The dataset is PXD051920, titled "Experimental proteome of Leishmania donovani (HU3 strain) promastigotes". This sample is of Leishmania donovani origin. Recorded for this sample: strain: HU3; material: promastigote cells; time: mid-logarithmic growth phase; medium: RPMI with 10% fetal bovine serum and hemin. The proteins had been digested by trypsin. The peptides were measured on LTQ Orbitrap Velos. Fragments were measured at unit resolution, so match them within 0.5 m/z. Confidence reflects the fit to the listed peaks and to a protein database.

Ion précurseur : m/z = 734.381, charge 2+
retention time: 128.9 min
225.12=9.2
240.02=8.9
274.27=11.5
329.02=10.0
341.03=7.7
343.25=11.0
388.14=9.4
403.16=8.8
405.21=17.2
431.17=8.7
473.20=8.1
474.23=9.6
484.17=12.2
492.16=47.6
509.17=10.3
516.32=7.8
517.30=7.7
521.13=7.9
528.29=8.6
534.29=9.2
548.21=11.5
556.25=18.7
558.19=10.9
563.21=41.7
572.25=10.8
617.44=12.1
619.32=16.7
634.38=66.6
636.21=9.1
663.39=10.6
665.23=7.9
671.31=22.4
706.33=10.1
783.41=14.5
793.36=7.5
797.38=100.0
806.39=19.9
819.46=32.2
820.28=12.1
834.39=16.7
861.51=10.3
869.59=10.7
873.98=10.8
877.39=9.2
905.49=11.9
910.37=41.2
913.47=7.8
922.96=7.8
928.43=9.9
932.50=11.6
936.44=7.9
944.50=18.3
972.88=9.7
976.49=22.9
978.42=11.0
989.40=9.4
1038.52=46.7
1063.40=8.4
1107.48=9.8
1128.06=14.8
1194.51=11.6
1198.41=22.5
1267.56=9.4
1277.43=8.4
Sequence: VAVC[Carbamidomethyl]QLYAASMVR [very high]
PTMs: carbamidomethylation on C4
Formula: C63H106N18O18S2
Calculated mass: 1466.7374 Da
Share of listed intensity explained: 53%
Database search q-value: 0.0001
Assigned peaks: 274.27 = y2, 405.21 = y3, 492.16 = y4, 563.21 = y5, 634.38 = y6, 797.38 = y7, 910.37 = y8, 1038.52 = y9, 1198.41 = y10, 558.19 = b5, 671.31 = b6, 834.39 = b7, 905.49 = b8, 976.49 = b9, 1063.40 = b10, 1194.51 = b11, 388.14 = y3-NH3, 474.23 = y4-H2O, 806.39 = a7